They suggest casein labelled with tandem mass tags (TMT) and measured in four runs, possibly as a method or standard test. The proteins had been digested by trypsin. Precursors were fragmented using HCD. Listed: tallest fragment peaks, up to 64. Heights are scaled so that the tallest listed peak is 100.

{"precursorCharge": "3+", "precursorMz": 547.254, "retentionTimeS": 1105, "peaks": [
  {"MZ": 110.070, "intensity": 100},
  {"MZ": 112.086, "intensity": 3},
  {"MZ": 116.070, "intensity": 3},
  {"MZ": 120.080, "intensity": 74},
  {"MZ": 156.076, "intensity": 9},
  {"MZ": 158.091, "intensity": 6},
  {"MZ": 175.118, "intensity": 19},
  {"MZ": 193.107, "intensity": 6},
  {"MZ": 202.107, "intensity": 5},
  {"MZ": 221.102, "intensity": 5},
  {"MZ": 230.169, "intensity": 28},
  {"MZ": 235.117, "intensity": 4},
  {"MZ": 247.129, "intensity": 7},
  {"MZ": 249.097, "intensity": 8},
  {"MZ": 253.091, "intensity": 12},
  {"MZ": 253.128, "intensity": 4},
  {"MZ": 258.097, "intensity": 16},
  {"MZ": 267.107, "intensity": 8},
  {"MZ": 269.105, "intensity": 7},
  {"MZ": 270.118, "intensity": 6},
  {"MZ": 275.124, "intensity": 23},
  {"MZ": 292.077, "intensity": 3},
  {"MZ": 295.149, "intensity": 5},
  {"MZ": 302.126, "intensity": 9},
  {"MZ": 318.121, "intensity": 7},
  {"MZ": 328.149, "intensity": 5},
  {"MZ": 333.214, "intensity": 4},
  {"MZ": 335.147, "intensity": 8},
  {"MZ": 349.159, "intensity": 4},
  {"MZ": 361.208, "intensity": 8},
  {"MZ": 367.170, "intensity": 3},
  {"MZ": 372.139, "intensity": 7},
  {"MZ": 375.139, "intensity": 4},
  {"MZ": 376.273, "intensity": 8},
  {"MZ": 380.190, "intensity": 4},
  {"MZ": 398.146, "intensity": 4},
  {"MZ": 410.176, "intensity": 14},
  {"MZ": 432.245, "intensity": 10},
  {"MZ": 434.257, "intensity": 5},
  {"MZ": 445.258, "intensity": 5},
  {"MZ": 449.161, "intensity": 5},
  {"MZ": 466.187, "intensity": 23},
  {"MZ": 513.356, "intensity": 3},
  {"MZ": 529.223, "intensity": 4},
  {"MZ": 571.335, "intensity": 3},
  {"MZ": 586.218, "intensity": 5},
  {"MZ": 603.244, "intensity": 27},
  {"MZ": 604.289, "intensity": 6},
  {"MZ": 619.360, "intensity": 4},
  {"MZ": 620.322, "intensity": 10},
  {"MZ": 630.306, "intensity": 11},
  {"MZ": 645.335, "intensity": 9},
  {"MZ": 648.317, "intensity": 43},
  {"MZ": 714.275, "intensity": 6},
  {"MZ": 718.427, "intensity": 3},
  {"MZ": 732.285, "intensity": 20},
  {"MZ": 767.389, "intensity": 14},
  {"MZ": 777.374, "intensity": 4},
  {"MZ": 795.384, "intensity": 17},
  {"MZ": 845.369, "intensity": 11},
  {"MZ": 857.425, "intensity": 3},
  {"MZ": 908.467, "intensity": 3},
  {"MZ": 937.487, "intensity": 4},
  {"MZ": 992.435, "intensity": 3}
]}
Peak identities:
| m/z | ion |
|---|---|
| 110.07 | imm. H |
| 112.09 | imm. R-NH3 |
| 120.08 | imm. F |
| 158.09 | y1-NH3 |
| 175.12 | y1 |
| 230.17 | tag ion |
| 249.10 | internal-EH-H2O |
| 267.11 | internal-EH |
| 269.11 | internal-HM |
| 292.08 | internal-MC[+57.0215] |
| 302.13 | y4²⁺ |
| 318.12 | y2-NH3 |
| 333.21 | a1 |
| 335.15 | y2 |
| 361.21 | b1 |
| 380.19 | internal-LEH |
| 398.15 | internal-EHM |
| 432.25 | b2 |
| 449.16 | y3-NH3 |
| 466.19 | y3 |
| 586.22 | y4-NH3 |
| 603.24 | y4 |
| 620.32 | a4 |
| 630.31 | b4-H2O |
| 648.32 | b4 |
| 714.28 | y5-H2O |
| 732.29 | y5 |
| 767.39 | a5 |
| 777.37 | b5-H2O |
| 795.38 | b5 |
| 845.37 | y6 |
| 908.47 | b6 |
| 992.44 | y7 |
Suggested sequence: [+229.1629]-MADTFLEHMC[+57.0215]R
Chance of being right: 0.99
Close rivals: nothing close
PTMs: a TMT 6/10/11-plex tag on the N-terminus and carbamidomethylation on C10 | Elemental formula: C66[13C]4H111N18[15N]O20S3 | Cleavages seen: 9 of 10 | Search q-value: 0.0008 | Termini: one end was not made by the enzyme